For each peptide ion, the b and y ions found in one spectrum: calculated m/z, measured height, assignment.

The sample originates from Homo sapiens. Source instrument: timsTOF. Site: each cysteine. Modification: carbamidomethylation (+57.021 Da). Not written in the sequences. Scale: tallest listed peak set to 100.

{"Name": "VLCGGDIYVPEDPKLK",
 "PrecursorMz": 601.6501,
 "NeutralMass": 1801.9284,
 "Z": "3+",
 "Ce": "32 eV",
 "MZ": [826.467, 413.737, 602.260, 485.345, 795.895, 687.369, 715.880, 373.190, 601.345, 388.292, 852.437, 463.271, 1430.753, 878.408, 715.344, 260.197, 729.414, 487.233, 600.372, 977.476, 1088.599, 925.535],
 "rel": [100, 78, 59, 41, 33, 30, 29, 25, 22, 21, 20, 19, 18, 18, 16, 16, 16, 13, 10, 10, 10, 9],
 "ion": ["y7", "y7(2+)", "b6", "y4", "y14(2+)", "y12(2+)", "y13(2+)", "b3", "y10(2+)", "y3", "y15(2+)", "y8(2+)", "y13", "b8", "b7", "y2", "y6", "b5", "y5", "b9", "y9", "y8"]}

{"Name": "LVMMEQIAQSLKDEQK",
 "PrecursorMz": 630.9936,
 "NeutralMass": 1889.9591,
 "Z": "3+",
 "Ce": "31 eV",
 "MZ": [488.259, 644.349, 774.390, 916.463, 708.870, 519.241, 839.911, 1046.548, 213.160, 847.452, 975.511, 1159.632, 845.426, 647.336],
 "rel": [100, 98, 90, 87, 81, 72, 72, 66, 65, 58, 58, 55, 42, 38],
 "ion": ["y8(2+)", "y11(2+)", "y13(2+)", "b8", "y12(2+)", "y4", "y14(2+)", "y9", "b2", "y7", "y8", "y10", "b7", "y5"]}

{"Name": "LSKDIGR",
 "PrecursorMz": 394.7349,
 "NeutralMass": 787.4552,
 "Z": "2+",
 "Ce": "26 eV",
 "MZ": [675.378, 588.346, 329.218, 345.224, 460.251, 232.140, 614.351],
 "rel": [100, 27, 15, 14, 8, 7, 4],
 "ion": ["y6", "y5", "b3", "y3", "y4", "y2", "b6"]}

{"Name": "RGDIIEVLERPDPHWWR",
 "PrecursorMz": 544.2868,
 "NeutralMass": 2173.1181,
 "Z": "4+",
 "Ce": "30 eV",
 "MZ": [697.375, 547.278, 745.902, 696.352, 442.241, 329.157, 684.367, 342.672, 684.336, 810.408, 896.520, 391.198, 1025.563, 781.389, 745.886, 783.436, 555.325],
 "rel": [100, 64, 34, 27, 25, 25, 24, 23, 23, 21, 19, 19, 19, 18, 16, 11, 11],
 "ion": ["b12(2+)", "y3", "b13(2+)", "y10(2+)", "b4", "b3", "b6", "y4(2+)", "y4", "y12(2+)", "b8", "y5(2+)", "b9", "y5", "y11(2+)", "b7", "b5"]}

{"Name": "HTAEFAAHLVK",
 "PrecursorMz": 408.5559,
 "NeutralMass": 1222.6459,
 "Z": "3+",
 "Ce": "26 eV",
 "MZ": [433.201, 329.153, 359.265, 246.181, 496.324, 439.194, 586.262, 638.398, 567.361, 865.395, 785.467, 728.336, 310.151],
 "rel": [100, 82, 75, 64, 49, 41, 40, 40, 38, 31, 29, 25, 21],
 "ion": ["b8(2+)", "b6(2+)", "y3", "y2", "y4", "b4", "b5", "y6", "y5", "b8", "y7", "b7", "b3"]}

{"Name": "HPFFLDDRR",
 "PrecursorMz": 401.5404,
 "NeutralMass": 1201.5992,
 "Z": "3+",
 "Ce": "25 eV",
 "MZ": [223.627, 533.277, 411.217, 514.751, 561.274, 382.187, 331.220, 235.119, 642.340, 484.751, 529.256, 821.426, 674.358, 968.495, 757.367, 446.247],
 "rel": [100, 97, 65, 59, 41, 39, 35, 34, 34, 32, 28, 26, 24, 23, 21, 19],
 "ion": ["y3(2+)", "y8(2+)", "y6(2+)", "b8(2+)", "y4", "b3", "y2", "b2", "b5", "y7(2+)", "b4", "y6", "y5", "y7", "b6", "y3"]}

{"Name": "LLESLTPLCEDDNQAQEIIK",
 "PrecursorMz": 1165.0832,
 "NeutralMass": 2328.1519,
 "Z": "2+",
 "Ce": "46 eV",
 "MZ": [1156.592, 1462.648, 260.197, 630.382, 356.218, 1173.575, 867.519, 943.521, 1058.548, 657.382, 373.281, 502.324, 701.419, 443.250, 1672.785, 556.334, 829.478],
 "rel": [100, 80, 76, 76, 65, 63, 62, 54, 43, 40, 38, 37, 35, 34, 32, 31, 21],
 "ion": ["b10", "y12", "y2", "y5", "b3", "y10", "b8", "y8", "y9", "b6", "y3", "y4", "y6", "b4", "y14", "b5", "y7"]}